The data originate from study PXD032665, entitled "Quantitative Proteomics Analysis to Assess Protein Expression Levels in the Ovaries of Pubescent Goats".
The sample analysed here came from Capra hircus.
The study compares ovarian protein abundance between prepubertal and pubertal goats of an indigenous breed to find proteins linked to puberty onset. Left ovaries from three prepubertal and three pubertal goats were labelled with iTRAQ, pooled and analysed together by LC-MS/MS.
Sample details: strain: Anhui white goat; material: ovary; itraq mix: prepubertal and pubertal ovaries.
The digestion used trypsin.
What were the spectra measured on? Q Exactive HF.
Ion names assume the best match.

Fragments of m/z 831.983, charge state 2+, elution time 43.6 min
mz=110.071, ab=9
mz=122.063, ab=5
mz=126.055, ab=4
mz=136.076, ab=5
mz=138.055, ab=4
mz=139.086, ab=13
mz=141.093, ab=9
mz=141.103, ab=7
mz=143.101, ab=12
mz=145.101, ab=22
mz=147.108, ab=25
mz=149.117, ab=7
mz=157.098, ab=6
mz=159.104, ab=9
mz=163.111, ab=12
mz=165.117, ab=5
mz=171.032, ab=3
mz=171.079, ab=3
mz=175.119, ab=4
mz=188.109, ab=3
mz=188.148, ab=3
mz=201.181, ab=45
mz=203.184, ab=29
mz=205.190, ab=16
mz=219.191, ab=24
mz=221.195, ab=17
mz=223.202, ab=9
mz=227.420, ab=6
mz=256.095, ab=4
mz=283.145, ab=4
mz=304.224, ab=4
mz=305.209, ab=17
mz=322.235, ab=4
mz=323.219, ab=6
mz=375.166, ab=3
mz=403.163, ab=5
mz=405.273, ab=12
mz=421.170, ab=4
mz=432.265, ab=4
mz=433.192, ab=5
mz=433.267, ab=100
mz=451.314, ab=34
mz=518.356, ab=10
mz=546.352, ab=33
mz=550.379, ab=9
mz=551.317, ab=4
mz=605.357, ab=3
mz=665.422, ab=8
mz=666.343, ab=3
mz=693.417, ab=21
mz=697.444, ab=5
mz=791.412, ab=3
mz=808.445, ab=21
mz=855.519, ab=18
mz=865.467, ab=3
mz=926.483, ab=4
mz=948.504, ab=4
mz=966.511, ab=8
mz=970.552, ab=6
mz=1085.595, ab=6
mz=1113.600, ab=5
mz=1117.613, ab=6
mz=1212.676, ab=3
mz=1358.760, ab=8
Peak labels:
- intact tag, 305.209
- a1, 405.273
- internal FN(+0.98)GT, 421.170
- b1, 433.267
- y1, 451.314
- a2, 518.356
- b2, 546.352
- y2, 550.379
- a3, 665.422
- b3, 693.417
- y3, 697.444
- b4-NH3, 791.412
- b4, 808.445
- y5, 855.519
- b5, 865.467
- b6-H2O, 948.504
- b6, 966.511
- y6, 970.552
- b7, 1113.600
- y7, 1117.613
- y8-H2O, 1212.676
Candidate: (+304.21)-QIFN(+0.98)GTFVK(+304.21)
Reliability: 99%
Other possibilities: n/a
Matched intensity: 46%